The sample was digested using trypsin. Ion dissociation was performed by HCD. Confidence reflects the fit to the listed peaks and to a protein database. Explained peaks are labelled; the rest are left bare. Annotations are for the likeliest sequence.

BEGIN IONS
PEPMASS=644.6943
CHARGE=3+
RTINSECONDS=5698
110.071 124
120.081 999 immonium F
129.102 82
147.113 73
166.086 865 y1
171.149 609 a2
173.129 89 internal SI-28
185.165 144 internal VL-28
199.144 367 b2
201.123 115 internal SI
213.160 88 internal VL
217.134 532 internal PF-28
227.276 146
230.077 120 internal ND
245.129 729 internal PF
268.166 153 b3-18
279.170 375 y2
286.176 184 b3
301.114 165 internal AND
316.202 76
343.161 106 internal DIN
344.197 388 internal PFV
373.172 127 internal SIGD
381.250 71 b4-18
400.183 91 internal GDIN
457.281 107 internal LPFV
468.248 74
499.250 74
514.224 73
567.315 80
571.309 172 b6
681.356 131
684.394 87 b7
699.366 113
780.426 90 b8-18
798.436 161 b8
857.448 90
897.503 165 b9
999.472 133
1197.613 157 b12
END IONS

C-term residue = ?
F (phenylalanine).

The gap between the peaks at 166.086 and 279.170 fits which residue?
They sit 113.084 apart, and that matches leucine or isoleucine (L/I) (residue mass 113.084).

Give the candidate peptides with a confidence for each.
VVSIGDINVANDLPFVLF [high, 90%]

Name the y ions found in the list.
y1 and y2.

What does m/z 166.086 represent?
Ion: y1. m/z: 166.086. Corresponds to the last residue (F), charge 1+.